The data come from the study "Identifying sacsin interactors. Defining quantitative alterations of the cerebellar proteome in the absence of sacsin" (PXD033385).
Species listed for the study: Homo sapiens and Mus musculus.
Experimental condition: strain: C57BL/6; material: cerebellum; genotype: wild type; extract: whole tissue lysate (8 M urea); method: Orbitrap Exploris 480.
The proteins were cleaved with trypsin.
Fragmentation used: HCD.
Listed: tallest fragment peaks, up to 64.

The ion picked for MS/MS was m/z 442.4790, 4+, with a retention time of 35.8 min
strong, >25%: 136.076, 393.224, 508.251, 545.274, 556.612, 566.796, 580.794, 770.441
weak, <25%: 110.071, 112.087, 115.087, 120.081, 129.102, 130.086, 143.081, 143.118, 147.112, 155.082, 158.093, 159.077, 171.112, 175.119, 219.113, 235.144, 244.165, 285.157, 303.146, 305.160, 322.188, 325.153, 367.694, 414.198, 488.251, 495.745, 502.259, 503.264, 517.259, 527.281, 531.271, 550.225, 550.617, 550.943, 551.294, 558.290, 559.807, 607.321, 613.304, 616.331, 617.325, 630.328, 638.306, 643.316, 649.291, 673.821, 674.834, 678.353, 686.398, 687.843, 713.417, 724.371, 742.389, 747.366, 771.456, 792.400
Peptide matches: {"VYRDDIGRNAVDAFR": 0.99}
Modifications: none; Calculated mass: 1765.8860 Da; Backbone bonds with an ion: 13 of 14; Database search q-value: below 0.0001; Measured neutral mass: 1765.887 Da
Ion assignments:
175.119  y1
322.188  y2
393.224  y3
508.251  y4
607.321  y5
678.353  y6
792.400  y7
503.264  y9^2+
559.807  y10^2+
617.325  y11^2+
674.834  y12^2+
502.259  y13^3+
556.612  y14^3+
649.291  b5
325.153  b5^2+
488.251  b8^2+
545.274  b9^2+
580.794  b10^2+
630.328  b11^2+
687.843  b12^2+
158.093  y1-NH3
305.160  y2-NH3
551.294  y10-NH3^2+
235.144  a2
143.118  internal-IG-CO
171.112  internal-IG
219.113  internal-AF
285.157  internal-NAV
550.225  internal-YRDD
112.087  R-NH3 immonium
120.081  F immonium
136.076  Y immonium